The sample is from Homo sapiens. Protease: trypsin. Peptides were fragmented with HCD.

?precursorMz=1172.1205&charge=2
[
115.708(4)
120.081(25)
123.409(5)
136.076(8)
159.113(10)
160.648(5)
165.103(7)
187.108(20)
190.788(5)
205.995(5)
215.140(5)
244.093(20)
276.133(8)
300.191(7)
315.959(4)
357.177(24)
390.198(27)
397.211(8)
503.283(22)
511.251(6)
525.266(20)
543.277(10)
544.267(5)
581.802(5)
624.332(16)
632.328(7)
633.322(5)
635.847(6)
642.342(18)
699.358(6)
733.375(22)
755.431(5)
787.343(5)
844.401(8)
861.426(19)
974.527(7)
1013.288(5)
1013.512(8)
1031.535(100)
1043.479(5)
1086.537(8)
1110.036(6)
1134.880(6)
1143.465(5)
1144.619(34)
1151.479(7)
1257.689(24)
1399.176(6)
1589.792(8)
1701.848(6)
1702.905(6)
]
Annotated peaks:
y3 390.198
y4 503.283
y5 632.328
y6 733.375
y7 861.426
y8 974.527
y9 1031.535
y10 1144.619
y11 1257.689
b2 187.108
b3 300.191
b5 543.277
b6 642.342
b10 1086.537
y7-17 844.401
y9-18 1013.512
b4-18 397.211
b5-18 525.266
b6-18 624.332
a2 159.113
DQ internal 244.093
LDQ internal 357.177
Best match: SVLDQVTDDILIGIQTEINEK - very strong, 99%
Monoisotopic mass: 2342.2217 Da
From protein: Ciliary-associated calcium-binding coiled-coil protein 1 (CABCOCO1, Q8IVU9)
Position in protein: 170-190
Species: Homo sapiens
Neutral mass: 2342.226 Da
Residues the ladder does not order: S1-V2, D4-Q5, T7-I10, N19-K21